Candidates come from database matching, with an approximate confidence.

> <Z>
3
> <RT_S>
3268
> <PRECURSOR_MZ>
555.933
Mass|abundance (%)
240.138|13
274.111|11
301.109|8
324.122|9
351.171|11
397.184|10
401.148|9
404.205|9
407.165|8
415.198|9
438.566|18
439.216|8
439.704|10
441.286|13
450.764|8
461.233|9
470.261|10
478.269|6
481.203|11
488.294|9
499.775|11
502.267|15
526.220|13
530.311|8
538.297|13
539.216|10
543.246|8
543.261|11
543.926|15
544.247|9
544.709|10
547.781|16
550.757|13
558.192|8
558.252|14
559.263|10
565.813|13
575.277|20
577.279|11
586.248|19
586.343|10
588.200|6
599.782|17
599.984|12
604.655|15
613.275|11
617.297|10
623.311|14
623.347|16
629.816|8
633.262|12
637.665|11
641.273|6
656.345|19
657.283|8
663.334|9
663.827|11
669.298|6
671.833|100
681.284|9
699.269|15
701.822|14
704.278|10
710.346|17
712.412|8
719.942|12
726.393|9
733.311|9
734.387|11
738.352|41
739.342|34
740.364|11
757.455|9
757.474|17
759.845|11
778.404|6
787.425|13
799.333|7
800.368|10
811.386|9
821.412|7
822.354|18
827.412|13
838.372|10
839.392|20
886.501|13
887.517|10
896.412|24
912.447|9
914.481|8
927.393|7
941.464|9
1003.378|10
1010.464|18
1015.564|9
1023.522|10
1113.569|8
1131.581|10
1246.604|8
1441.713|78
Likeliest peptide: IDWQLNGTYNGEQK
How sure: 99%
Competing matches: none in contention
Modified residues: none
Chemical formula: C73H108N20O25
Monoisotopic mass: 1664.7794 Da
Intensity explained: 21%
Protein match: Outer membrane receptor for ferrienterochelin and colicins (SAMN05444388_102341, A0A1M5J1B1)
Protein positions: 706-719
Taxon: Flavobacterium johnsoniae
Neutral mass: 1664.777 Da
Order taken from the database: I1-W3, G11-K14
Peak assignments:
- 461.233: y4+
- 575.277: y5+
- 738.352: y6+
- 839.392: y7+
- 896.412: y8+
- 1010.464: y9+
- 415.198: b3+
- 543.261: b4+
- 656.345: b5+
- 827.412: b7+
- 558.252: y5-NH3+
- 822.354: y7-NH3+
- 439.704: y8-H2O++
- 617.297: y11-H2O++
- 710.346: y12-H2O++
- 397.184: b3-H2O+
- 526.220: b4-NH3+

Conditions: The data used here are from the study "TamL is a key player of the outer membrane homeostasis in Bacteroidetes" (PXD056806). Organism: Flavobacterium johnsoniae. Experimental condition: medium: CYE medium. Digestion: trypsin. The mass spectrometer was timsTOF Pro.